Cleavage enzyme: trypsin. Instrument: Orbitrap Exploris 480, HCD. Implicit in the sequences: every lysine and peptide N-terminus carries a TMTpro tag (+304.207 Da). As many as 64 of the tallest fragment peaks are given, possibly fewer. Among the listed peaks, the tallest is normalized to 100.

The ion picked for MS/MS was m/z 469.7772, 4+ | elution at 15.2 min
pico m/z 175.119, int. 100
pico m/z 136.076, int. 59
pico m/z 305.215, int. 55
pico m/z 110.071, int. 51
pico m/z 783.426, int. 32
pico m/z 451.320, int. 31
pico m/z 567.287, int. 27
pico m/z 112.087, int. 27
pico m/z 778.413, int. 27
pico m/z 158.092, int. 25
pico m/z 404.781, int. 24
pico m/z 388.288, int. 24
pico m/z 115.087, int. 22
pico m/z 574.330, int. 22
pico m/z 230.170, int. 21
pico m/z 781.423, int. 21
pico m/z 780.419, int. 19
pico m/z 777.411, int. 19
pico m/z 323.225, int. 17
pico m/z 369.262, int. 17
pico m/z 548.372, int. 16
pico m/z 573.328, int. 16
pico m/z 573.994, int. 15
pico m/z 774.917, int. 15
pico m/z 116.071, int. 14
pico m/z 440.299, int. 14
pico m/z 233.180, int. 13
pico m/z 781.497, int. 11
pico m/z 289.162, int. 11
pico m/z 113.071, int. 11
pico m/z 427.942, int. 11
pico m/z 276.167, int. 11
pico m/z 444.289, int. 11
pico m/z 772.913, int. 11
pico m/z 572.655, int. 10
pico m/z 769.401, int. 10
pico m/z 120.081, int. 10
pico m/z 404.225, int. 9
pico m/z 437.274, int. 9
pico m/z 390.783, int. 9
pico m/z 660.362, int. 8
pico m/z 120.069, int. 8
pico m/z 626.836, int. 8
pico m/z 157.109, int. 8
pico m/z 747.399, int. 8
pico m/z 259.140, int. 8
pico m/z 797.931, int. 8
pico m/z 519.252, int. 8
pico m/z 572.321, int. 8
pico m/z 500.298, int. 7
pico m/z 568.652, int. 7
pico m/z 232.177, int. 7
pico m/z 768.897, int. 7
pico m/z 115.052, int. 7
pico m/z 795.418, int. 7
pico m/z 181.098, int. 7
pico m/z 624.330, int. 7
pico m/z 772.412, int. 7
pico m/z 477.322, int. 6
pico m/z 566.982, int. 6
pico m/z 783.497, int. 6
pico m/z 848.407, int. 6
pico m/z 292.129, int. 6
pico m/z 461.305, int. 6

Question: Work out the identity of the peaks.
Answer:
112.087: imm(R-NH3)
136.076: imm(Y)
157.109: y(1)-H2O+
158.092: y(1)-NH3+
175.119: y(1)+
259.140: y(2)-NH3+
276.167: y(2)+
305.215: intact tag
404.225: y(3)+
437.274: b(6)+++
500.298: y(5)++
567.287: y(4)+
573.328: b(2)-NH3+
660.362: b(3)-NH3+
747.399: b(4)-NH3+

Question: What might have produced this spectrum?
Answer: RESSLKYQTR [99%]

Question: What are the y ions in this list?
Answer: y1, y2, y3, y4 and y5.

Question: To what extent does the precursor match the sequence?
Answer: The theoretical m/z is 469.7779, which gives an error of -1.4 ppm.

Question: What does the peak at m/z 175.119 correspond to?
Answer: The peak at m/z 175.119 comes from y(1)+, that is, the last residue (R), charge 1+.